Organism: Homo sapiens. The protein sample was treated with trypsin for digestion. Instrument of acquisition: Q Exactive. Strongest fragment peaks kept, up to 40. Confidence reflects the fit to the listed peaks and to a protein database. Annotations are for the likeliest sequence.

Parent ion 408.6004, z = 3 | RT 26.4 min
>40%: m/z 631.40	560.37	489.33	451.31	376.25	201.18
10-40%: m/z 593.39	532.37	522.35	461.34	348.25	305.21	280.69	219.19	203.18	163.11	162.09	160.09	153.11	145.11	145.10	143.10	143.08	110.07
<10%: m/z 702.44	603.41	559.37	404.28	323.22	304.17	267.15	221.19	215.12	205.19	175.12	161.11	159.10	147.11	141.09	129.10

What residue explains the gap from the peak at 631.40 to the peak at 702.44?
The spacing comes out at 71.04. That corresponds to alanine (A), residue mass 71.04.

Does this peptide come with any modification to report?
Yes, the peptide has an iTRAQ 8-plex tag on the N-terminus and an iTRAQ 8-plex tag on K7.

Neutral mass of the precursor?
Take the m/z, subtract 1.00728, multiply what remains by 3, and you get 1222.779 Da.

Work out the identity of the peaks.
y1+ +K[+304.2054]	451.31
y2+ +A	522.35
y3+ +A	593.39
b1+ +[+304.2054]-A	376.25
b2+ +L	489.33
b3+ +A	560.37
b4+ +A	631.40
b5+ +A	702.44
a1+	348.25
a2+	461.34
a3+	532.37
a4+	603.41
int AA	143.08
cleaved tag	305.21

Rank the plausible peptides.
  [+304.2054]-ALAAAAK[+304.2054]: 0.99

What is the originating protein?
Myosin-11 (MYH11, P35749), residues 1613 to 1619; number of other genes with the same peptide: 1.

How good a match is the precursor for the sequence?
Since the calculated m/z is 408.6026, the error works out to -5.3 ppm.

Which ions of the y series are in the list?
y1, y2 and y3.

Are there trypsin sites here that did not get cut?
Zero.